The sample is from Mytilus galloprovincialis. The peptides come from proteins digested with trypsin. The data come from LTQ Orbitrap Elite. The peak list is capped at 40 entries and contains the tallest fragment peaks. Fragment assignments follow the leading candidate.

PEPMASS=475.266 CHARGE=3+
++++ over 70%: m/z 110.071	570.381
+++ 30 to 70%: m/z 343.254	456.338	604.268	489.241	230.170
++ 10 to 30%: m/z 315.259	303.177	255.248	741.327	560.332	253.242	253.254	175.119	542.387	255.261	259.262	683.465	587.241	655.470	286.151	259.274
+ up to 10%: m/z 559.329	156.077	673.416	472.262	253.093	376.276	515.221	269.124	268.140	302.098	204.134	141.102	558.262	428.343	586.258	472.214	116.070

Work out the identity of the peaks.
175.119	y1 +R
303.177	y2 +Q
489.241	y4 +GE
604.268	y5 +N[Deamidated]
741.327	y6 +H
343.254	b1 +[TMT6plex]-I
456.338	b2 +I
570.381	b3 +N
683.465	b4 +I
286.151	y2-NH3
472.214	y4-NH3
586.258	y5-H2O
587.241	y5-NH3
315.259	a1
428.343	a2
542.387	a3
655.470	a4
253.093	int HN[Deamidated]
302.098	int N[Deamidated]GE
110.071	immonium H
230.170	intact tag

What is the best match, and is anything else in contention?
- [TMT6plex]-IINIHN[Deamidated]GEQR	99%